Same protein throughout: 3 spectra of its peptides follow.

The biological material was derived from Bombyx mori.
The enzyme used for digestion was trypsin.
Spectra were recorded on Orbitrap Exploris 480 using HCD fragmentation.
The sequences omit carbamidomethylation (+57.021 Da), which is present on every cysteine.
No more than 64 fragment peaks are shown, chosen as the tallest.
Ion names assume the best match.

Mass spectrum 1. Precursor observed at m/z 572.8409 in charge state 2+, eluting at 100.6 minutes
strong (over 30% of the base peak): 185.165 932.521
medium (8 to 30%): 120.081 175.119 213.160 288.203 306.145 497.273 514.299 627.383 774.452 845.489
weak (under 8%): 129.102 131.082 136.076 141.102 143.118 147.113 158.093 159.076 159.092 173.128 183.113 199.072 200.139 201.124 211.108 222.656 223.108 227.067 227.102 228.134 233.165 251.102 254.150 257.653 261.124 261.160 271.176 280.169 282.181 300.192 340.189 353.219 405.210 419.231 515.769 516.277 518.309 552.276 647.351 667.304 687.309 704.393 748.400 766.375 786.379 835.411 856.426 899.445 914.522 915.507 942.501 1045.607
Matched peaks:
- 175.119: y1
- 288.203: y2
- 514.299: y4
- 627.383: y5
- 774.452: y6
- 845.489: y7
- 932.521: y8
- 1045.607: y9
- 213.160: b2
- 300.192: b3
- 158.093: y1-NH3
- 271.176: y2-NH3
- 497.273: y4-NH3
- 282.181: b3-H2O
- 353.219: b4-H2O
- 185.165: a2
- 131.082: int SA-CO
- 159.076: int SA
- 173.128: int IS-CO
- 183.113: int IS-H2O
- 201.124: int IS
- 227.102: int PE
- 233.165: int FL-CO
- 261.160: int FL
- 306.145: int SAF
- 340.189: int LPE
- 419.231: int ISAF
- 120.081: imm(F)
ID: VISAFLPEIR
Assignment confidence: 99%

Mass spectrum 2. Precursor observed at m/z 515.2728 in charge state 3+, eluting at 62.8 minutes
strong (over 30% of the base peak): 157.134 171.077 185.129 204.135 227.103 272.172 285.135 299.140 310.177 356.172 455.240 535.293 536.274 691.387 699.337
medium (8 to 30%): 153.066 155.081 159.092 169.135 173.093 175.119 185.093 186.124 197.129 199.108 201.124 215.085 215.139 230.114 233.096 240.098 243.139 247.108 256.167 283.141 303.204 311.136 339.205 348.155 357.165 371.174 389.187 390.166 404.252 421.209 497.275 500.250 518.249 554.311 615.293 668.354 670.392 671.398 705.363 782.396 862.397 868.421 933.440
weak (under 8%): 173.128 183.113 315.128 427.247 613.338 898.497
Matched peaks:
- 204.135: y2
- 303.204: y3
- 404.252: y4
- 535.293: y5
- 691.387: y7
- 285.135: b2
- 356.172: b3
- 455.240: b4
- 554.311: b5
- 668.354: b6
- 782.396: b7
- 186.124: y2-H2O
- 427.247: a4
- 389.187: int GVMT
ID: FHAVVNNAGVMTVGK
Assignment confidence: 99%
Likely also present: ALATQQAYYPEYK, charge 3, m/z 515.92; its peaks: b2 185.129, b3 256.167, y2 310.177, y4 536.274, y5 699.337, y6 862.397, y7 933.440

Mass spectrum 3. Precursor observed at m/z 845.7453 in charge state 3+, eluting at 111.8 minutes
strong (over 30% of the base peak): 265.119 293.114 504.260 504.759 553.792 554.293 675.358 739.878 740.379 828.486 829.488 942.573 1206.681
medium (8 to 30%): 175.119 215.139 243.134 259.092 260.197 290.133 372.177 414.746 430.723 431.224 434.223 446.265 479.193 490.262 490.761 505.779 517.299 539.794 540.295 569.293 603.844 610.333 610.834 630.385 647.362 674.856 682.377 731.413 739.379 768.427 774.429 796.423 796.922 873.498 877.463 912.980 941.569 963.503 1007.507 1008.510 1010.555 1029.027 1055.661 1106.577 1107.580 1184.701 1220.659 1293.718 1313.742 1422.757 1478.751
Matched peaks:
- 175.119: y1
- 434.223: y4
- 774.429: y7
- 873.498: y8
- 1010.555: y9
- 505.779: y9^2
- 1206.681: y11
- 603.844: y11^2
- 1293.718: y12
- 647.362: y12^2
- 1422.757: y13
- 768.427: y14^2
- 877.463: y16^2
- 912.980: y17^2
- 963.503: y18^2
- 1029.027: y19^2
- 293.114: b2
- 479.193: b3
- 265.119: a2
ID: YEWMTASMIESPVHVNLLGAMR
Assignment confidence: 99%

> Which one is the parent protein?
Short-chain dehydrogenase/reductase (BmSDR1, D4Q9I1).

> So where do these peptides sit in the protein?
FHAVVNNAGVMTVGK (84-98), YEWMTASMIESPVHVNLLGAMR (99-120), VISAFLPEIR (121-130).

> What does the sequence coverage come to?
The coverage comes to 47 of 306 residues, or 15%.